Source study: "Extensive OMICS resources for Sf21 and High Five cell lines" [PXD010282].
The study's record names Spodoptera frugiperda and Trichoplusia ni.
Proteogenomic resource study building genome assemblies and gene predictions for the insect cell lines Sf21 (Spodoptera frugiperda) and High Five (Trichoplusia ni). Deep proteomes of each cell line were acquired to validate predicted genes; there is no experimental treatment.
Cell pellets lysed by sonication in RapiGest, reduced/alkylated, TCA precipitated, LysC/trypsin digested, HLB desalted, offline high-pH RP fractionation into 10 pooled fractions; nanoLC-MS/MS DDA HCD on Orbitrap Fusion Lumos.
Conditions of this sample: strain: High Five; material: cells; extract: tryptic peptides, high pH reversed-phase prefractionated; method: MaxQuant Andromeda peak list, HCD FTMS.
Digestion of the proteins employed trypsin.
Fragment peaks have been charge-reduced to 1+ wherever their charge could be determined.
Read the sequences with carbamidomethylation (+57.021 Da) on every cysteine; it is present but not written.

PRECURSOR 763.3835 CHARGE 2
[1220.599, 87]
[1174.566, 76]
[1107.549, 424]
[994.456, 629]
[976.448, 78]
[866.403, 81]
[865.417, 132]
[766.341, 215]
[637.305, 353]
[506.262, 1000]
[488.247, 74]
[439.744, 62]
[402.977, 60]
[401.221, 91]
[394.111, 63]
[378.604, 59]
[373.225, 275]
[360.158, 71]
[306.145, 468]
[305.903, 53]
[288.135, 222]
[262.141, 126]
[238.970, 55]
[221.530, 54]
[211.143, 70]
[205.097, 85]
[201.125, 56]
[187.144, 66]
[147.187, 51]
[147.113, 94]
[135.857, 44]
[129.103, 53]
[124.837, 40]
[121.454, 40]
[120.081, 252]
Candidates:
  FGTIIEVEMPFDK - very strong, 99%
Modifications: none; Formula: C71H108N14O21S; Precursor neutral mass: 1524.752 Da; Order taken from the database: F1-G2, P10-F11
Identified fragments:
[1220.599, 87] [none]
[1174.566, 76] [none]
[1107.549, 424] [y9]
[994.456, 629] [y8]
[976.448, 78] [y8-H2O]
[866.403, 81] [none]
[865.417, 132] [y7]
[766.341, 215] [y6]
[637.305, 353] [y5]
[506.262, 1000] [y4]
[488.247, 74] [y4-H2O]
[439.744, 62] [none]
[402.977, 60] [none]
[401.221, 91] [b4-H2O]
[394.111, 63] [none]
[378.604, 59] [none]
[373.225, 275] [none]
[360.158, 71] [VEM internal]
[306.145, 468] [b3]
[305.903, 53] [none]
[288.135, 222] [b3-H2O]
[262.141, 126] [y2]
[238.970, 55] [none]
[221.530, 54] [none]
[211.143, 70] [none]
[205.097, 85] [b2]
[201.125, 56] [none]
[187.144, 66] [none]
[147.187, 51] [none]
[147.113, 94] [y1]
[135.857, 44] [none]
[129.103, 53] [y1-H2O]
[124.837, 40] [none]
[121.454, 40] [none]
[120.081, 252] [immonium F]